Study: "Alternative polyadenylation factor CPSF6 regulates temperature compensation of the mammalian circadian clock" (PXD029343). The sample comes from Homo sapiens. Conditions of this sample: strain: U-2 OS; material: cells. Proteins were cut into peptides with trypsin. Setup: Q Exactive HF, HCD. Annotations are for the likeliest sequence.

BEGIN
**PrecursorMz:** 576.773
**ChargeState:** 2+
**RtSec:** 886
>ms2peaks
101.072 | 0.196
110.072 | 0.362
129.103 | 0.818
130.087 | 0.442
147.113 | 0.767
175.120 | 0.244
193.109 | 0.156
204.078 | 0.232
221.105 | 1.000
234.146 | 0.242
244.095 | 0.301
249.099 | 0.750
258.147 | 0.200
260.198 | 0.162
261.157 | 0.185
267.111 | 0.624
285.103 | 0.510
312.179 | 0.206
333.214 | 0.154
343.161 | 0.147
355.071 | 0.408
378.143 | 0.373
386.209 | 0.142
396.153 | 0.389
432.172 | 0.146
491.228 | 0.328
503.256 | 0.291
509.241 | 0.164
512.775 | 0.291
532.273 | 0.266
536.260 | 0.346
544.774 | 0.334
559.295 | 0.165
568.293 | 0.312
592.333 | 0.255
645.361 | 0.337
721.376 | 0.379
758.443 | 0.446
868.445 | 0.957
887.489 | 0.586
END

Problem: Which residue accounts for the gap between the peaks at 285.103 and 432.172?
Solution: Taking the difference yields 147.069, in agreement with phenylalanine (F), residue mass 147.068.

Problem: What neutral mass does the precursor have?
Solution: Evaluating 2 × (m/z − 1.00728) gives 1151.531 Da.

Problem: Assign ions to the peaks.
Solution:
| m/z | ion |
|---|---|
| 110.072 | immonium H |
| 129.103 | y1-H2O |
| 130.087 | y1-NH3 |
| 147.113 | y1 |
| 221.105 | b2-CH4SO |
| 260.198 | y2 |
| 285.103 | b2 |
| 432.172 | b3 |
| 503.256 | y9++ |
| 544.774 | p-CH4SO++ |
| 592.333 | y6 |
| 721.376 | y7 |
| 868.445 | y8 |

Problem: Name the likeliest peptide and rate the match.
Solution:
1. M[Oxidation]HFESGSTLK (99%)
Probable second peptide in the scan: EHELLEQQK, 2+, precursor 577.30. Ions: b2 267.111, b3 396.153, b4 509.241, y4 532.273, y5 645.361, y6 758.443, y7 887.489